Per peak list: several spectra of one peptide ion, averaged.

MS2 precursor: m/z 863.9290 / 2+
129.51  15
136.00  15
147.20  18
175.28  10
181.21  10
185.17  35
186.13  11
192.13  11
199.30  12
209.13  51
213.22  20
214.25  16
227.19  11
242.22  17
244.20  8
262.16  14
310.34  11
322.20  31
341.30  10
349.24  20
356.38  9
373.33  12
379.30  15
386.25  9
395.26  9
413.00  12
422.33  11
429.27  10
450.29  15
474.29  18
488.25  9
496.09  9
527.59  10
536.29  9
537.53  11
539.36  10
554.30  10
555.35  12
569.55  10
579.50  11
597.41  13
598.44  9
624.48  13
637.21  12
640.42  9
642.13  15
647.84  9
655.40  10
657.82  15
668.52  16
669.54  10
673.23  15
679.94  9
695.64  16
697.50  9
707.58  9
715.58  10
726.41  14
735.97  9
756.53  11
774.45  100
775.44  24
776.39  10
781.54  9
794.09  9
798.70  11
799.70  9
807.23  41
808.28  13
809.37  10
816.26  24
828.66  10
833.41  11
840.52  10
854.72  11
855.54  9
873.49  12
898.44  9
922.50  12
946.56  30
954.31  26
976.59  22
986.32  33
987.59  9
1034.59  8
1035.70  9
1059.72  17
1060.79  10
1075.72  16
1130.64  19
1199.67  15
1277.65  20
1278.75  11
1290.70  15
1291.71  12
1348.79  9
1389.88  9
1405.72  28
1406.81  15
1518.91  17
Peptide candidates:
1) AHIGAFAIGDPAAADSSR, probability 0.99
Modified residues: none | Theoretical neutral mass: 1725.8434 Da | Bond coverage: 12 of 17 | Residues the ladder does not order: G9-D10, P11-D15
Peak assignments:
y1 175.28
a2 181.21
b2 209.13
y2-H2O 244.20
y2 262.16
b3 322.20
y3 349.24
b4 379.30
a5 422.33
b5 450.29
b6 597.41
a7 640.42
b7 668.52
y8 774.45
y8 isotope 775.44
b8 781.54
y17++ 828.66
y10 946.56
y11 1059.72
y11 isotope 1060.79
y12 1130.64
y13 1277.65
y13 isotope 1278.75
y14 1348.79
y15 1405.72
y15 isotope 1406.81
y16 1518.91

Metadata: The sample was taken from Zea mays. Peptides were fragmented with HCD. The fragment scans are low resolution (about ±0.5 m/z).